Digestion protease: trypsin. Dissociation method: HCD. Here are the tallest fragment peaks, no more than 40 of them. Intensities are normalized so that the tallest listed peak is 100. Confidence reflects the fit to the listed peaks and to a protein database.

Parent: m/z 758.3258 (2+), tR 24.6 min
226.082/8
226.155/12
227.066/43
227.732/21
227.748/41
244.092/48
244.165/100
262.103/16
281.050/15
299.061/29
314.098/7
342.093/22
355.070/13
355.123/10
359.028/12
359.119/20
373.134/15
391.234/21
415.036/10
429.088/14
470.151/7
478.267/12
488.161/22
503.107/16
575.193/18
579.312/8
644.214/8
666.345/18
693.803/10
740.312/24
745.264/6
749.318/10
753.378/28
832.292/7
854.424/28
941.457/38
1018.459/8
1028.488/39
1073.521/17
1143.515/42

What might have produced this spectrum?
[Acetyl]-SDQDSSTSSTSFPK (confidence 99%)

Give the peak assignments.
226.16 -> y2-H2O, 227.07 -> b2-H2O, 244.09 -> int. DQ, 244.17 -> y2, 355.12 -> b3-H2O, 359.12 -> int. DQD, 373.13 -> b3, 391.23 -> y3, 470.15 -> b4-H2O, 478.27 -> y4, 488.16 -> b4, 575.19 -> b5, 579.31 -> y5, 644.21 -> b6-H2O, 666.35 -> y6, 693.80 -> y13 2+, 745.26 -> b7-H2O, 749.32 -> parent-H2O 2+, 753.38 -> y7, 832.29 -> b8-H2O, 854.42 -> y8, 941.46 -> y9, 1028.49 -> y10, 1143.52 -> y11

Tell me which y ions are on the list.
y2, y3, y4, y5, y6, y7, y8, y9, y10, y11 and y13.

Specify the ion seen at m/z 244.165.
m/z 244.165 is identified as y2, representing the last 2 residues (PK), charge 1+.

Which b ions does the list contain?
b3, b4 and b5.

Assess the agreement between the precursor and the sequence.
The computed m/z is 758.3259; the error is therefore -0.1 ppm.